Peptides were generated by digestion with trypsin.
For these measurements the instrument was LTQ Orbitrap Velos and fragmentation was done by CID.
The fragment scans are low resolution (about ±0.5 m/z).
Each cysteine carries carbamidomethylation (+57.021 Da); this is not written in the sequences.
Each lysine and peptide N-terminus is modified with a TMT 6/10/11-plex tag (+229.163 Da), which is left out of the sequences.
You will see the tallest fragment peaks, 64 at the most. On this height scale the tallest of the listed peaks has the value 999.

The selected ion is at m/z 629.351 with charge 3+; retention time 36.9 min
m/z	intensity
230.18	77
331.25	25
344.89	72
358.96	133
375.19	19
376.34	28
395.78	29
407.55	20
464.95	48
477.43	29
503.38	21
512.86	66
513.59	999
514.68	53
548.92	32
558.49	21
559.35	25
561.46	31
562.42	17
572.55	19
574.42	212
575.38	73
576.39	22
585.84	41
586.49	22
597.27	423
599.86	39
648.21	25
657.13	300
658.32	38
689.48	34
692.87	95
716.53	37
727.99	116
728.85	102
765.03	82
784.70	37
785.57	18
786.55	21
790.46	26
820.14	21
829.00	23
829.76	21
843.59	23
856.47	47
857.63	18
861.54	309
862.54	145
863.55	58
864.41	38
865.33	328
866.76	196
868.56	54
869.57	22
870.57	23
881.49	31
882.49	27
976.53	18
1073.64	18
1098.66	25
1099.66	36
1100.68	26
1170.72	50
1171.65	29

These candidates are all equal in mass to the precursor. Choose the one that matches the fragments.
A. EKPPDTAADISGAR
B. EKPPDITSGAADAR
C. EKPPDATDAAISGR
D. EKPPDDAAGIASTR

EKPPDATDAAISGR, listed as C.

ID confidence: very high, 99%
Ions assigned: 331.25 = a1; 358.96 = b2(2+); 395.78 = y8(2+); 503.38 = y5; 513.59 = b5(2+); 548.92 = b6(2+); 574.42 = y6; 575.38 = y6 13C; 585.84 = y12(2+); 657.13 = b8(2+); 689.48 = y7; 692.87 = b9(2+); 716.53 = b2; 727.99 = b10(2+); 784.70 = b11(2+); 790.46 = y8; 861.54 = y9; 862.54 = y9 13C; 976.53 = y10; 1073.64 = y11; 1170.72 = y12; 1171.65 = y12 13C